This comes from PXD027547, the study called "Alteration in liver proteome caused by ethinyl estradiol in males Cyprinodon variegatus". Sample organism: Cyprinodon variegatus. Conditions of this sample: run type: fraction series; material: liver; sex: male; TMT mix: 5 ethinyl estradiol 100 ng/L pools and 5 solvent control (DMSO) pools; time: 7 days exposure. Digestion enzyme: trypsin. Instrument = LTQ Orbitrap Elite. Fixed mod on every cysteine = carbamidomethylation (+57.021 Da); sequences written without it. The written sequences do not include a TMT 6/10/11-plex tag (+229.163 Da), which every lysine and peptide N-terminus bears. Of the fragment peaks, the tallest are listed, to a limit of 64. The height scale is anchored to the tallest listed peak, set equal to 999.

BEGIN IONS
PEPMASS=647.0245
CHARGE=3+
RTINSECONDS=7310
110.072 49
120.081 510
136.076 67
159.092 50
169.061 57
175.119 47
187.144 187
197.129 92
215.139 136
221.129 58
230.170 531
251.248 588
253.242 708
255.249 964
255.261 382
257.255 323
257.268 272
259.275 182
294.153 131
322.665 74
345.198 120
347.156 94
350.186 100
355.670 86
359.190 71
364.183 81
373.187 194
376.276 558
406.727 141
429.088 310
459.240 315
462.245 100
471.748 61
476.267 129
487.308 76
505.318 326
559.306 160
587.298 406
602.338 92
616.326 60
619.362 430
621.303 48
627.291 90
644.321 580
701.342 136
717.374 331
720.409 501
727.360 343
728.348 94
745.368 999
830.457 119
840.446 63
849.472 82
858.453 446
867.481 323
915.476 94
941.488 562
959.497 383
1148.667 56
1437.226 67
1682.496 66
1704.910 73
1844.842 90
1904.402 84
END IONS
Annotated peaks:
376.276,y1 +K
505.318,y2 +E
619.362,y3 +N
720.409,y4 +T
867.481,y5 +F
345.198,b1 +D
459.240,b2 +N
587.298,b3 +Q
644.321,b4 +G
745.368,b5 +T
858.453,b6 +L
959.497,b7 +T
487.308,y2-18
602.338,y3-17
849.472,y5-18
627.291,b4-17
727.360,b5-18
728.348,b5-17
840.446,b6-18
941.488,b7-18
559.306,a3
616.326,a4
717.374,a5
830.457,a6
187.144,internal TL-28
197.129,internal TL-18
215.139,internal TL
120.081,Imm-F
230.170,intact tag
Interpretation: DNQGTLTLFTNEK
Posterior probability: 99%
Mods: only the fixed ones; Elemental formula: C79[13C]8H141N19[15N]2O28; Calculated mass: 1938.0464 Da; Share of listed intensity explained: 60%; Backbone bonds with an ion: 12 of 12; Protein's organism: Cyprinodon variegatus